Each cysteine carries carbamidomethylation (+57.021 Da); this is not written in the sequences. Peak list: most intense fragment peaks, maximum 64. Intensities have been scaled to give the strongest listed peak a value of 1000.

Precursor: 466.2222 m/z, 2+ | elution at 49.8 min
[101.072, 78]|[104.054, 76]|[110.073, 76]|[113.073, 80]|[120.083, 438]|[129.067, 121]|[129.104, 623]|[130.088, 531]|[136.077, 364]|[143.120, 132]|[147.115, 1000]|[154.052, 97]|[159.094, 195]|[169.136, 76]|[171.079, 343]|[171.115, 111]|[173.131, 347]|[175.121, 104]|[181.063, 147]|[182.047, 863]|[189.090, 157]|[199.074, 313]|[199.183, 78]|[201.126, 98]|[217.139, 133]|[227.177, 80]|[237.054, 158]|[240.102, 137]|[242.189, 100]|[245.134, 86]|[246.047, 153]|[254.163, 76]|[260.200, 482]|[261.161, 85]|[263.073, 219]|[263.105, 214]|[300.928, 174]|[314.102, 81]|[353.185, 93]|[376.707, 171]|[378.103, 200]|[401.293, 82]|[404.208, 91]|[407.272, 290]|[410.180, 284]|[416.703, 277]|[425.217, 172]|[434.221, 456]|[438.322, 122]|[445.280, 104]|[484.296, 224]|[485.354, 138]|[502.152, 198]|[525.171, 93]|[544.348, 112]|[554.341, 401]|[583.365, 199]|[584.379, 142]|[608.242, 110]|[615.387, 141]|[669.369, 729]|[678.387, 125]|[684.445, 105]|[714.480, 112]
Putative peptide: DM[Oxidation]DFFLK
Est. probability: 99%
Lower-ranked matches: -
Monoisotopic mass: 930.4157 Da
Mass error: +15.2 ppm
Source protein: Transcriptional repressor NrdR (nrdR, A0AAW9JWU6)
Position in protein: 136-142
Order taken from the database: D1-M2
Labelled peaks:
| m/z | ion |
|---|---|
| 147.12 | y(1) |
| 669.37 | y(5) |
| 129.10 | y(1)-H2O |
| 130.09 | y(1)-NH3 |
| 260.20 | y(2) |
| 434.22 | precursor-CH4SO++ |
| 120.08 | imm F |
| 554.34 | y(4) |
| 199.07 | b(2)-CH4SO |
| 407.27 | y(3) |
| 410.18 | internal DFF |
| 263.07 | b(2) |
| 378.10 | b(3) |
| 608.24 | b(5)-CH4SO |
| 242.19 | y(2)-H2O |
| 525.17 | b(4) |
| 314.10 | b(3)-CH4SO |
| 104.05 | imm M |

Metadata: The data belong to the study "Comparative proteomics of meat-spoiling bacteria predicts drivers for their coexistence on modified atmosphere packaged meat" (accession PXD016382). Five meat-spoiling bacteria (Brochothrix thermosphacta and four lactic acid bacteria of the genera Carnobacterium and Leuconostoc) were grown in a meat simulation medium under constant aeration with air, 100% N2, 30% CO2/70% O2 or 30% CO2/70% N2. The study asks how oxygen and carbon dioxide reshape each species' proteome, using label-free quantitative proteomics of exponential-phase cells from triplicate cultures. Experimental condition: material: bacterial cells; medium: meat simulation medium; time: exponential growth phase. Protein cleavage by trypsin. Mass spectrometer: Q Exactive HF-X. Fragmentation method: HCD.